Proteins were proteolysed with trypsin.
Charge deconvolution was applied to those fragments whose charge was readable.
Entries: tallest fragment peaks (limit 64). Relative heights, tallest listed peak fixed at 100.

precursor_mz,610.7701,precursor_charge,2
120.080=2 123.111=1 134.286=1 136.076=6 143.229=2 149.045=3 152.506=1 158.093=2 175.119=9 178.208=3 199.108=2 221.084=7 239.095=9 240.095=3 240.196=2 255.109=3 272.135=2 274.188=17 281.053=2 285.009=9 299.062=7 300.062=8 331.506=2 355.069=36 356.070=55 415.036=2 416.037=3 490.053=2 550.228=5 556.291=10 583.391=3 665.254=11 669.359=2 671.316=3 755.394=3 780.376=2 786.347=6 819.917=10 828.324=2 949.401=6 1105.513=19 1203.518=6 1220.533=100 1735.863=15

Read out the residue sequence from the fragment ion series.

The precursor ion at m/z 610.7701 carries charge 2+, so its neutral mass is 1219.526 Da.

y series (read from the C-terminus; start 19.018, water plus a proton):
y1 175.119: +156.101 = R
y? 556.291: +381.172 = an unassigned stretch
y? 671.316: +115.025 = D
y? 786.347: +115.031 = D
y? 949.401: +163.054 = Y
y? 1105.513: +156.112 = R
From the end of the y ladder to the whole peptide (MH+): 115.02 = D

b series from the N-terminal end, starting value H+ (1.007):
b2 272.135: +271.128 = a gap consistent with D + R
b4 550.228: +278.093 = a gap consistent with D + Y, or F + M, or M + M(+15.99)
b5 665.254: +115.026 = D
b6 828.324: +163.070 = Y
MH+ less water exceeds the last b ion by 374.20, corresponding to an unassigned stretch

Across the two ladders, b 828.324 to the complement of y 175.119: 218.10 = a gap consistent with A + F

Result: DRYDDY{218.10}R, incomplete where a mass is shown.

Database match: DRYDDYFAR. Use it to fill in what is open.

- FA: calculated 218.106, observed 218.10
Whole peptide: calculated 1219.526 Da, measured 1219.526.

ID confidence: almost certain, 99%
Assignments:
prec 1220.533
y8 1105.513
b5 665.254
y4 556.291
y1 175.119
y6 786.347
imm(Y) 136.076
y7 949.401
b4 550.228
b2-NH3 255.109
y5 671.316
b6 828.324
y1-NH3 158.093
b2 272.135
imm(F) 120.080